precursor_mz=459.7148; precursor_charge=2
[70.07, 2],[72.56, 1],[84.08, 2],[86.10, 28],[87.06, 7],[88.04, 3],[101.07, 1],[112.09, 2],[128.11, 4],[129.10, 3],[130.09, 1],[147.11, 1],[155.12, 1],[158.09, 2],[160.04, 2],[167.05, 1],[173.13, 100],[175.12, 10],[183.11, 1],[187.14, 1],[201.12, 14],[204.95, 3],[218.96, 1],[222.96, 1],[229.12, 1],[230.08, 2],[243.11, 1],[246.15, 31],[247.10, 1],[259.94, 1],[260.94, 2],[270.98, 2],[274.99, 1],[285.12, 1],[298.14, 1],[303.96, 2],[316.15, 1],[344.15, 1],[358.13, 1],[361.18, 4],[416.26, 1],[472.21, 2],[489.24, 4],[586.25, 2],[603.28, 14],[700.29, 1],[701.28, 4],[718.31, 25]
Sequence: SLDNQDAR [secure]
Modifications: none
Calculated monoisotopic mass: 917.4203 Da
Explained intensity: 88%
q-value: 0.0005
From protein: Putative Tol-Pal system protein YbgF (Modular protein) (NITMOv2_3694, A0A0K2GGL8)
Species: Nitrospira moscoviensis
Measured neutral mass: 917.415 Da
Order taken from the database: S1-L2
Annotated peaks:
86.10: L/I immonium
87.06: N immonium
88.04: D immonium
101.07: Q immonium
112.09: R-NH3 immonium
158.09: y1-NH3
173.13: a2
175.12: y1
183.11: b2-H2O
201.12: b2
229.12: int LD
230.08: int DN
243.11: int NQ
246.15: y2
298.14: b3-H2O
316.15: b3
344.15: y3-NH3
358.13: int DNQ
361.18: y3
472.21: y4-NH3
489.24: y4
586.25: y5-NH3
603.28: y5
700.29: y6-H2O
701.28: y6-NH3
718.31: y6

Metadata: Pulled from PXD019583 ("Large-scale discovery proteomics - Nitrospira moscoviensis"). Source organism: Nitrospira moscoviensis. Recorded for this sample: run type: fraction series; strain: M-1; genome: NZ_CP011801.1; material: cells; medium: NOB mineral salts medium with nitrite; setting: membrane bioreactor, steady state; extract: soluble protein fraction, high pH reversed-phase fractionated; fraction: high pH fraction 1. The protease here was trypsin. Acquisition instrument: Q Exactive.